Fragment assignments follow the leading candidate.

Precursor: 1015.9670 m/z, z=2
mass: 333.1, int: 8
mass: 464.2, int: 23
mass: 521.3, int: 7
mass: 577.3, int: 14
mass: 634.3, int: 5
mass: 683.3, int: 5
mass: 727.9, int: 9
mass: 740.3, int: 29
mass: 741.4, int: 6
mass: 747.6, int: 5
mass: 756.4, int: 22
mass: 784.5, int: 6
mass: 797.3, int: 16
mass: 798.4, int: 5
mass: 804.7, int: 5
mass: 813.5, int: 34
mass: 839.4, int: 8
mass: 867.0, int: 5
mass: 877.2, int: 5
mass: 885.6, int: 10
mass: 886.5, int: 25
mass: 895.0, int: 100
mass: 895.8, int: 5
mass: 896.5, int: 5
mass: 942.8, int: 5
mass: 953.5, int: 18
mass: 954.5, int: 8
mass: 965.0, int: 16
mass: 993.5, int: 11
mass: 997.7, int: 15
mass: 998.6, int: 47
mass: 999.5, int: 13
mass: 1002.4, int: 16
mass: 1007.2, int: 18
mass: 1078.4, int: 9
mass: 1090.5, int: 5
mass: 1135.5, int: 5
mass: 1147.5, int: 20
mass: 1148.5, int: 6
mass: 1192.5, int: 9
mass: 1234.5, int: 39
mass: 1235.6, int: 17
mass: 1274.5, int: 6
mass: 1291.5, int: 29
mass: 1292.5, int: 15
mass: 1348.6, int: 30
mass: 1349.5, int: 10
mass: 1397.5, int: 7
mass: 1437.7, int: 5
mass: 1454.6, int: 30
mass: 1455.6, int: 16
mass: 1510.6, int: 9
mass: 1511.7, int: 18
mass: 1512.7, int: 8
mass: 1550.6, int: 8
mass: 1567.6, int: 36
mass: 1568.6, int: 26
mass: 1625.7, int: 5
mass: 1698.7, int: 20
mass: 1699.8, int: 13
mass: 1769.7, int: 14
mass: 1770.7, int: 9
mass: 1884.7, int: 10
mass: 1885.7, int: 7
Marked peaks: {"333.1": "y3", "464.2": "y4", "577.3": "y5", "740.3": "y6", "839.4": "y7", "953.5": "y8", "1147.5": "y9", "1234.5": "y10", "1348.6": "y11", "1511.7": "y12", "756.4": "y12++", "1625.7": "y13", "813.5": "y13++", "895.0": "y14++", "683.3": "b5", "797.3": "b6", "1078.4": "b8", "1192.5": "b9", "1291.5": "b10", "1454.6": "b11", "727.9": "b11++", "1567.6": "b12", "784.5": "b12++", "1698.7": "b13", "1769.7": "b14", "1884.7": "b15", "1274.5": "b10-NH3", "1437.7": "b11-NH3", "1550.6": "b12-NH3", "1007.2": "p-H2O++", "741.4": "y6 13C", "798.4": "b6 13C", "954.5": "y8 13C", "1148.5": "y9 13C", "1235.6": "y10 13C", "1292.5": "b10 13C", "1349.5": "y11 13C", "1455.6": "b11 13C", "1512.7": "y12 13C", "1568.6": "b12 13C", "1699.8": "b13 13C", "1885.7": "b15 13C"}
Best match: LEYNYNSH[Carbamidomethyl]NVYIMADK
Estimated probability: 75%
Also possible: none
Observed mass: 2029.919 Da

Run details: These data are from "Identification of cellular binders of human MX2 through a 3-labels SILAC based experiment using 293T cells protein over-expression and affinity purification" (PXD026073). Organism(s): Homo sapiens. Sample details: strain: 293T; material: cell lysate; extract: streptavidin affinity purification. Proteins were subjected to digestion with trypsin. The spectra were recorded on LTQ Orbitrap Velos. Fragment tolerance: 0.5 m/z.